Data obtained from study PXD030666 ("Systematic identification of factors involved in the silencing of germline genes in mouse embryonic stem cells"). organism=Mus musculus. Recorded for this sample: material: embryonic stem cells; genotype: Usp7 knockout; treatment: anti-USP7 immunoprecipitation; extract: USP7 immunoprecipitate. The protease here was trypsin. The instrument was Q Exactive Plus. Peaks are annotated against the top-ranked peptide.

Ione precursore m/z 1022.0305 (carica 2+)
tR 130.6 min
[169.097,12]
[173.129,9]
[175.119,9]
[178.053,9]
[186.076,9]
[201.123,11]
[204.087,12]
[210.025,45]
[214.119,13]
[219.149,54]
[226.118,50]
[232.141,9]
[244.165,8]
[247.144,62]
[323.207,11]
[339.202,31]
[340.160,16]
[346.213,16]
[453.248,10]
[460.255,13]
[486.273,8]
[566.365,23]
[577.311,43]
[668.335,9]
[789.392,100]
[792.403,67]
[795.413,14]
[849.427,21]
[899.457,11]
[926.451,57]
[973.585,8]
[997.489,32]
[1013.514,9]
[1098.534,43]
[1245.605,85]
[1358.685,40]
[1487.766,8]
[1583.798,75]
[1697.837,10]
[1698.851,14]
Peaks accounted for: 175.119 y_1 +R, 232.141 y_2 +G, 577.311 y_5 +TML, 789.392 y_7 +PD, 926.451 y_8 +H, 997.489 y_9 +A, 1098.534 y_10 +T, 1245.605 y_11 +F, 1358.685 y_12 +I, 1583.798 y_14 +PQ, 792.403 y_14^2+, 1697.837 y_15 +N, 849.427 y_15^2+, 247.144 b_2 +FV, 346.213 b_3 +V, 460.255 b_4 +N, 668.335 b_6-NH3, 219.149 a_2, 1013.514 p-NH3^2+, 214.119 internal-VN, 226.118 internal-PQ, 339.202 internal-PQI, 340.160 internal-NPQ, 453.248 internal-NPQI, 486.273 internal-PQIF, 1698.851 y_15 iso1
Candidates, best first: {"FVVNPQIFTAHPDTMLGR": 0.99}
PTMs: none
Chemical formula: C93H143N25O25S
Calculated mass: 2042.0408 Da
Species: Mus musculus
Measured neutral mass: 2042.046 Da
Residues the ladder does not order: F1-V2, P5-Q6, P12-D13, T14-L16